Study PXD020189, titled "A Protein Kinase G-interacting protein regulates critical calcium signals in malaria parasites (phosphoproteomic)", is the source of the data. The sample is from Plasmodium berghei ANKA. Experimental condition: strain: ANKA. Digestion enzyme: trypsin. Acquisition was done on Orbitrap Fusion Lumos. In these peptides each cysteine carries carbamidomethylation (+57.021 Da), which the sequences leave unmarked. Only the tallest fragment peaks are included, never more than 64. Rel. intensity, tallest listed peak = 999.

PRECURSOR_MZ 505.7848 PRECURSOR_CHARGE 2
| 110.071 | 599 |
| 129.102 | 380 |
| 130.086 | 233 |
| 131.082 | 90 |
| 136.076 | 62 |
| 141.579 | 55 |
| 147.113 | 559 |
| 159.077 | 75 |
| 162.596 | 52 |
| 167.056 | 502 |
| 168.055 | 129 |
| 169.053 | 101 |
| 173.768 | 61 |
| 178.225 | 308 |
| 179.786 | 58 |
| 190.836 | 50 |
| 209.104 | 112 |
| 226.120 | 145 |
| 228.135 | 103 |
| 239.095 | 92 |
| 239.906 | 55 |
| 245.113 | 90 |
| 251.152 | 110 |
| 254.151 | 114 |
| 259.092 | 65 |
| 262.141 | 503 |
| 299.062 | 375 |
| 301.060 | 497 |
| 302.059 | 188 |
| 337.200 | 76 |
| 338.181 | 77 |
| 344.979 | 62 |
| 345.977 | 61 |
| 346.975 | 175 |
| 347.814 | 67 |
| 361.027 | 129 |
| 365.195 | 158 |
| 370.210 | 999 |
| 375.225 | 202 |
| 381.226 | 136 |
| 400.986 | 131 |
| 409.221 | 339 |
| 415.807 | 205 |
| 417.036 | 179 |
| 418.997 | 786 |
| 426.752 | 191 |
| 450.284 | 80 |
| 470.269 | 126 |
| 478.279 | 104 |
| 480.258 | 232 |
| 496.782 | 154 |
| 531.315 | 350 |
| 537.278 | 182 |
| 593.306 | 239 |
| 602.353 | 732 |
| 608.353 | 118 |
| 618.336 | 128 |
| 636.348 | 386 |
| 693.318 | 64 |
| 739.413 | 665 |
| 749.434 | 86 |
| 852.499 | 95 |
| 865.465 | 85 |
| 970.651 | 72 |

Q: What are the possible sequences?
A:
- ASIHAGVIDK (99%)

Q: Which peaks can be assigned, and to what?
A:
m/z 147.113: y1 +K
m/z 262.141: y2 +D
m/z 375.225: y3 +I
m/z 531.315: y5 +GV
m/z 602.353: y6 +A
m/z 739.413: y7 +H
m/z 370.210: y7 2+
m/z 852.499: y8 +I
m/z 426.752: y8 2+
m/z 470.269: y9 2+ +S
m/z 159.077: b2 +AS
m/z 409.221: b4 +IH
m/z 480.258: b5 +A
m/z 537.278: b6 +G
m/z 636.348: b7 +V
m/z 749.434: b8 +I
m/z 129.102: y1-H2O
m/z 130.086: y1-NH3
m/z 245.113: y2-NH3
m/z 254.151: b3-H2O
m/z 618.336: b7-H2O
m/z 131.082: a2
m/z 381.226: a4
m/z 608.353: a7
m/z 496.782: precursor-H2O 2+
m/z 209.104: internal HA
m/z 228.135: internal AGV
m/z 251.152: internal IH
m/z 338.181: internal SIH
m/z 365.195: internal HAGV
m/z 110.071: H immonium

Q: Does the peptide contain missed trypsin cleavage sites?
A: Zero missed sites.